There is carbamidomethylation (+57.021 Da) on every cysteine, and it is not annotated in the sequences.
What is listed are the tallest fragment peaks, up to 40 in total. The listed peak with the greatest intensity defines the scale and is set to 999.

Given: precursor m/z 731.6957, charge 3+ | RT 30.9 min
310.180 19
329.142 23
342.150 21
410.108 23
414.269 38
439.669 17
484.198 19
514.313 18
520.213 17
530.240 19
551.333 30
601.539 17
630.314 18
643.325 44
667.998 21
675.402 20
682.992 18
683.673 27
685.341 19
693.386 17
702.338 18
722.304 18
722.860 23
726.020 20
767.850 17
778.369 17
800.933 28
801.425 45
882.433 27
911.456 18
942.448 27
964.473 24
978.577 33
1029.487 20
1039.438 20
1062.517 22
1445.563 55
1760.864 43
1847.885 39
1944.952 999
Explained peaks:
414.269 y4
551.333 y5
978.577 y9
800.933 y15^2
1760.864 y16
1847.885 y17
1944.952 y18
964.473 y18-17^2
726.020 prec-17^3
Peptide matches:
1. FTPSCSEYTAAALKDHGPLK	0.90
Molecular formula: C97H149N25O31S
Bonds covered: 7 of 19
Protein's organism: Caulobacter vibrioides
Neutral mass: 2192.065 Da

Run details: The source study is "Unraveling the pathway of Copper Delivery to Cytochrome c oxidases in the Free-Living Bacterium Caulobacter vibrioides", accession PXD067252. The sample material stems from Caulobacter vibrioides NA1000. Conditions of this sample: strain: NA1000; material: whole cells. The enzyme used for digestion was trypsin. Run on timsTOF Pro.